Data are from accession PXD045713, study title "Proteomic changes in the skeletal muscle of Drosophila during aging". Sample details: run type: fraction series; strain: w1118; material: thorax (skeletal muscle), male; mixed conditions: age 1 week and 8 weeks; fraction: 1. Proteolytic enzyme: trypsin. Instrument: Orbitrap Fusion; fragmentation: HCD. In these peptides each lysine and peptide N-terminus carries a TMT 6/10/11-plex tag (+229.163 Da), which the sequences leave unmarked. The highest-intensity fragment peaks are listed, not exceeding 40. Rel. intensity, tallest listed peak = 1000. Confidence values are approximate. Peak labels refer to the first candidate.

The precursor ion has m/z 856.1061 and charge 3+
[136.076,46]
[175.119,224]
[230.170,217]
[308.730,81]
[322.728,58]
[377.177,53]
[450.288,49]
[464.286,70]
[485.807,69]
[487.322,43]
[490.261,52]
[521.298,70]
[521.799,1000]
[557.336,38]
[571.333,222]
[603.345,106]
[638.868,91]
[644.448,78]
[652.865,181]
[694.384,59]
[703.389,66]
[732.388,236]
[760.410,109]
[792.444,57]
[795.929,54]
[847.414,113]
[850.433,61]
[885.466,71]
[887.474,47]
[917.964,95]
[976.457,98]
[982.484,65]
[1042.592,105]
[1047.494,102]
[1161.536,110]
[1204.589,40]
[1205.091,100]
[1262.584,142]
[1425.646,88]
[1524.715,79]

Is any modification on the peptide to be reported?
Nope.

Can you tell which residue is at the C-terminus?
R, that is, arginine.

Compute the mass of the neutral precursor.
2565.296 Da, where the mass equals 3 times (m/z − 1.00728).

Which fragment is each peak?
136.076 -> immonium Y, 175.119 -> y1+, 230.170 -> whole tag, 322.728 -> b2++, 377.177 -> y3+, 464.286 -> b5++, 490.261 -> y4+, 521.799 -> b6++, 571.333 -> b7++, 603.345 -> y5+, 644.448 -> b2+, 652.865 -> b8++, 694.384 -> b9-H2O++, 703.389 -> b9++, 732.388 -> y6+, 760.410 -> b10++, 795.929 -> b11++, 847.414 -> y7+, 850.433 -> parent-NH3+++, 917.964 -> b13++, 976.457 -> y8+, 982.484 -> b14++, 1042.592 -> b6+, 1047.494 -> y9+, 1161.536 -> y10+, 1262.584 -> y11+, 1425.646 -> y12+, 1524.715 -> y13+

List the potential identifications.
#1 GKPGEDVYTNAEDELLSDR	99%

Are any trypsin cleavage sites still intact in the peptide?
No missed cleavages.

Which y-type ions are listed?
y1, y3, y4, y5, y6, y7, y8, y9, y10, y11, y12 and y13.

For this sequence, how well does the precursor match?
Against the calculated m/z of 856.1061, the error is 0.0 ppm.

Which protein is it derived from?
Protein BCCIP homolog (CG9286, Q9VFR0), residues 223 to 241.